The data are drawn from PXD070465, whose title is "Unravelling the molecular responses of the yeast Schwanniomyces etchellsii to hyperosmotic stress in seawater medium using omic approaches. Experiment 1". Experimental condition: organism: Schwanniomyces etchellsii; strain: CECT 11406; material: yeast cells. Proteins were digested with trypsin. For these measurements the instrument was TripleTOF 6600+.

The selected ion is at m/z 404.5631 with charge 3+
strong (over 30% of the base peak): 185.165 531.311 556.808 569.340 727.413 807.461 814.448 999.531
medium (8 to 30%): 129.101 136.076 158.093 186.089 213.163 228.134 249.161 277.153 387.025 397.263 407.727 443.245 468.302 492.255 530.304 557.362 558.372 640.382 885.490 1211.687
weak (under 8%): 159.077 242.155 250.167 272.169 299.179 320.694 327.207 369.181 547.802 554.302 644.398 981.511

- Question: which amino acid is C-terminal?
  Lysine (K)

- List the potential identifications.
  VLNASSATAHLK
Chance of being right: 0.99

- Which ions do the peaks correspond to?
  [(158.093, "int NA-CO"), (159.077, "int AS"), (185.165, "a(2)"), (186.089, "int NA"), (213.163, "b(2)"), (228.134, "int LN"), (320.694, "y(6)^2"), (327.207, "b(3)"), (397.263, "y(3)"), (407.727, "y(8)^2"), (443.245, "y(9)^2"), (468.302, "y(4)"), (547.802, "y(11)-H2O^2"), (554.302, "b(6)-H2O"), (556.808, "y(11)^2"), (569.340, "y(5)"), (640.382, "y(6)"), (727.413, "y(7)"), (814.448, "y(8)"), (885.490, "y(9)"), (981.511, "y(10)-H2O"), (999.531, "y(10)"), (1211.687, "precursor")]

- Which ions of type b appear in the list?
  b2 and b3.